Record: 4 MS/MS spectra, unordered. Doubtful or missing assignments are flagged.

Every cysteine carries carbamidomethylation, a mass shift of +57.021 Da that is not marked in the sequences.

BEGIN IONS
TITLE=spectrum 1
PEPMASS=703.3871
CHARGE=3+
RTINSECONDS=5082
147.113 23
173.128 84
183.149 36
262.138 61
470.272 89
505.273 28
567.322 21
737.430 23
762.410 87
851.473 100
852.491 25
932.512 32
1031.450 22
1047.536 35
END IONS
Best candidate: RVVDPLGNPIDGLGTVATTGR
Est. probability: 0.90
Alternative assignments: -
Modifications: none | Calculated monoisotopic mass: 2107.1386 Da | Bond coverage: 8 of 20
Peak assignments:
851.47  b8
470.27  b4
762.41  y8
1047.54  y11
932.51  y10
505.27  y5
737.43  b7
567.32  b5

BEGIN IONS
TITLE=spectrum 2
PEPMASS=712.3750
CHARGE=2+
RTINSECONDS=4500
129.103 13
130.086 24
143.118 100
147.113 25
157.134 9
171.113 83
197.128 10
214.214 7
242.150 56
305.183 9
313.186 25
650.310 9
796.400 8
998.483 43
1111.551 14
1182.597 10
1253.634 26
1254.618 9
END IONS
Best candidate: AVAAISDELLNSAK + a sodium ion in place of a proton (+21.982 Da) (site open)
Est. probability: 0.90
Alternative assignments: -
Peak assignments:
143.12  a2
171.11  b2
242.15  b3
998.48  y9
1253.63  y12
313.19  b4
147.11  y1
130.09  y1-NH3
1111.55  y10
129.10  y1-H2O
1182.60  y11
305.18  y3
650.31  b7

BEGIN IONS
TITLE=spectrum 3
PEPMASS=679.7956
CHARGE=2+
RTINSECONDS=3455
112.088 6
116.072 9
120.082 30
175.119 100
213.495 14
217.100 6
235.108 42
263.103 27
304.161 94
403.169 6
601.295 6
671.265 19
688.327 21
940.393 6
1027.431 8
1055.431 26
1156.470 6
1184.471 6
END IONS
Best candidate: DFASIDSAPEER with a sodium ion in place of a proton (+21.982 Da); the site is not settled
Est. probability: 0.40
Alternative assignments: -
Peak assignments:
175.12  y1
304.16  y2
235.11  a2
120.08  F immonium
263.10  b2
1055.43  b10
688.33  y6
671.27  b6
1027.43  a10
1184.47  b11
112.09  R-NH3 immonium
601.30  y5

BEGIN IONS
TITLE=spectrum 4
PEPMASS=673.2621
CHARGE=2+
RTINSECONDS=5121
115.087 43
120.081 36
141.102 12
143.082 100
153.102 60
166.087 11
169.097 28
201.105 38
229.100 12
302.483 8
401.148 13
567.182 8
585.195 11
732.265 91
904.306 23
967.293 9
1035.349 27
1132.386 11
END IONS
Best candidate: AAAPMGDPSGGMDF with a sodium ion in place of a proton (+21.982 Da) (unlocalised)
Est. probability: 0.40
Alternative assignments: -
Peak assignments:
143.08  b2
732.27  y7
115.09  a2
201.11  internal PM-CO
120.08  F immonium
169.10  internal AP
1035.35  y10
904.31  y9
401.15  internal PMGD
141.10  internal AP-CO
229.10  internal PM
166.09  y1
1132.39  y11
567.18  internal PSGGMD[Cation:Na]

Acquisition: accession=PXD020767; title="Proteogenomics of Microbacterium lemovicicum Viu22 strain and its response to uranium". The analysed material came from Microbacterium sp. LEw-1055. The protease here was trypsin. Instrument = Q Exactive HF.